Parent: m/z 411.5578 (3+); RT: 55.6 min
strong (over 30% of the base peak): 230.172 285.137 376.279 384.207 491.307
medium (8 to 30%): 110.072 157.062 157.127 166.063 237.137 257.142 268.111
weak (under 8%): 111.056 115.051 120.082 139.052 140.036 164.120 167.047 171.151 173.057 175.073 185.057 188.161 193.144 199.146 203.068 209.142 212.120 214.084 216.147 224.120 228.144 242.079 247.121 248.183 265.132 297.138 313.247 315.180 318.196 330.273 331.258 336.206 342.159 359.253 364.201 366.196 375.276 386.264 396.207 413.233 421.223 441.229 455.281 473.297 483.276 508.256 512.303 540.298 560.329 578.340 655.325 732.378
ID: FHVVGDSDK(+229.16) (99%)
Mods: a TMT 6/10/11-plex tag on K9 | Chemical formula: C52[13C]4H86N13[15N]O17 | Error: +9.4 ppm | Share of listed intensity explained: 76% | Organism: Desulfitobacterium hafniense | Precursor neutral mass: 1231.652 Da
Identified fragments: y1 +K(+229.16) 376.279, y2 +D 491.307, y3 +S 578.340, b2 +FH 285.137, b3 +V 384.207, b4 +V 483.276, b5 +G 540.298, b6 +D 655.325, y1-NH3 359.253, y2-H2O 473.297, y3-H2O 560.329, y5-H2O 732.378, b3-H2O 366.196, a2 257.142, a4 455.281, a5 512.303, int(VV-CO) 171.151, int(GD) 173.057, int(DS-CO) 175.073, int(DS-H2O) 185.057, int(VV) 199.146, int(DS) 203.068, int(HV-CO) 209.142, int(HV) 237.137, int(HVV) 336.206, Imm-H 110.072, Imm-F 120.082, tag ion 230.172

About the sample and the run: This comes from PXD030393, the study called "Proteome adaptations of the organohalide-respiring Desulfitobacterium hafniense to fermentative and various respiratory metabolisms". The sample was prepared from Desulfitobacterium hafniense DCB-2. Experimental condition: strain: DCB-2; material: cells; extract: OFF-Gel peptide fraction; fraction: 04. Protease used: trypsin. These are HCD spectra acquired on Orbitrap Fusion Lumos.